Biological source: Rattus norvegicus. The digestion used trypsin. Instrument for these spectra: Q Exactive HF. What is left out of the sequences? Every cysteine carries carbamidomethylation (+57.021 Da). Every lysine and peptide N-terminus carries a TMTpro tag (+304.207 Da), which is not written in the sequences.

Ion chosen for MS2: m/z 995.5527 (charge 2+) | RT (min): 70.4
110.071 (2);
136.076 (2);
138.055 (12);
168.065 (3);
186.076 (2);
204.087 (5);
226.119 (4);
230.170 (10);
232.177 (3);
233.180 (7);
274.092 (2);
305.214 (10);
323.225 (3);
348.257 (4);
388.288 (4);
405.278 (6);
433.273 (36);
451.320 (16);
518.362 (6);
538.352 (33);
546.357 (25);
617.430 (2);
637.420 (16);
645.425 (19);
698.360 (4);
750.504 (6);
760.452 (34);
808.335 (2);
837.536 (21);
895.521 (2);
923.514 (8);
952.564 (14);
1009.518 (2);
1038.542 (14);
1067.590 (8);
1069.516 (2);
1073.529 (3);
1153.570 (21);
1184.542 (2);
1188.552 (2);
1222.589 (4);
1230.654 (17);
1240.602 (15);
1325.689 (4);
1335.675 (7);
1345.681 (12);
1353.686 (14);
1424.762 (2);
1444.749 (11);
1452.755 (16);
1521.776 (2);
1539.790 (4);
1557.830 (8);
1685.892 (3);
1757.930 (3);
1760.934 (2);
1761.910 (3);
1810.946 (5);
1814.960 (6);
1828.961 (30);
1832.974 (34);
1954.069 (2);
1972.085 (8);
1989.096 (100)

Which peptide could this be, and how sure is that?
QIVDYDDSLVSK (near certain)

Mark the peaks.
136.076 -> immonium Y | 305.214 -> intact tag | 405.278 -> a_1 | 433.273 -> b_1 | 451.320 -> y_1 | 518.362 -> a_2 | 538.352 -> y_2 | 546.357 -> b_2 | 617.430 -> a_3 | 637.420 -> y_3 | 645.425 -> b_3 | 750.504 -> y_4 | 760.452 -> b_4 | 837.536 -> y_5 | 895.521 -> a_5 | 923.514 -> b_5 | 952.564 -> y_6 | 1038.542 -> b_6 | 1067.590 -> y_7 | 1153.570 -> b_7 | 1222.589 -> b_8-H2O | 1230.654 -> y_8 | 1240.602 -> b_8 | 1325.689 -> a_9 | 1335.675 -> b_9-H2O | 1345.681 -> y_9 | 1353.686 -> b_9 | 1424.762 -> a_10 | 1444.749 -> y_10 | 1452.755 -> b_10 | 1521.776 -> b_11-H2O | 1539.790 -> b_11 | 1557.830 -> y_11

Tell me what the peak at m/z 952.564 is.
The signal at m/z 952.564 corresponds to y_6, namely the last 6 residues (DSLVSK), charge 1+.